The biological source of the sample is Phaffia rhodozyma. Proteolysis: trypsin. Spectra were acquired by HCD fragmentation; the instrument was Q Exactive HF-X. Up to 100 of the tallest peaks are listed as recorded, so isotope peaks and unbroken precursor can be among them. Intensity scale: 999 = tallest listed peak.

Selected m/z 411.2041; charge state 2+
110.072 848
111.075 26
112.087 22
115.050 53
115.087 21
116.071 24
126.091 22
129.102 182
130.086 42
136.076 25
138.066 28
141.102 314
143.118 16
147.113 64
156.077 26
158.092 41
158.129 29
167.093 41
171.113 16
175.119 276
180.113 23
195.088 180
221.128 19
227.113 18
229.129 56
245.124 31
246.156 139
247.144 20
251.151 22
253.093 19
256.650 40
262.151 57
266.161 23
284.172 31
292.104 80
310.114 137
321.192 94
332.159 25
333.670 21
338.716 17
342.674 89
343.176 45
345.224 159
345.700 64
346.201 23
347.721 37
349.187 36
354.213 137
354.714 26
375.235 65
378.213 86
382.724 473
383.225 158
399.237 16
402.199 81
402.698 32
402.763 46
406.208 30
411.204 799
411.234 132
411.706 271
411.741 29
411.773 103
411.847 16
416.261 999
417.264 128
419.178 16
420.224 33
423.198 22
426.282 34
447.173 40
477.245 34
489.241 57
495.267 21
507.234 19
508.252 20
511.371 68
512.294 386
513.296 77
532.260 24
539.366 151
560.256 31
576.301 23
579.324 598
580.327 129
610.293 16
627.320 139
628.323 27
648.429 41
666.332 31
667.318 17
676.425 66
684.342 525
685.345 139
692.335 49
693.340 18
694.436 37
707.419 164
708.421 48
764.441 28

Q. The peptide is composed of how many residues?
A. Residue count: 7.

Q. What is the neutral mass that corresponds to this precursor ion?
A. With 1.00728 as the proton mass, (m/z − 1.00728) × 2 = 820.394 Da.

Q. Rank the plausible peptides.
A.
* HGDHLSR (very high, 99%)

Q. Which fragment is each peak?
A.
  110.072 imm. H
  111.075 imm. H isotope
  112.087 imm. R-NH3
  158.092 y1-NH3
  167.093 a2
  175.119 y1
  195.088 b2
  245.124 y2-NH3
  256.650 y4++
  262.151 y2
  292.104 b3-H2O
  310.114 b3
  333.670 y6-H2O++
  342.674 y6++
  343.176 y6++ isotope
  375.235 y3
  402.199 precursor-H2O++
  402.698 precursor-H2O++ isotope
  411.204 precursor++
  411.706 precursor++ isotope
  419.178 a4
  423.198 internal GDHL
  447.173 b4
  495.267 y4-NH3
  512.294 y4
  513.296 y4 isotope
  532.260 a5
  560.256 b5
  610.293 y5-NH3
  627.320 y5
  628.323 y5 isotope
  666.332 y6-H2O
  667.318 y6-NH3
  684.342 y6
  685.345 y6 isotope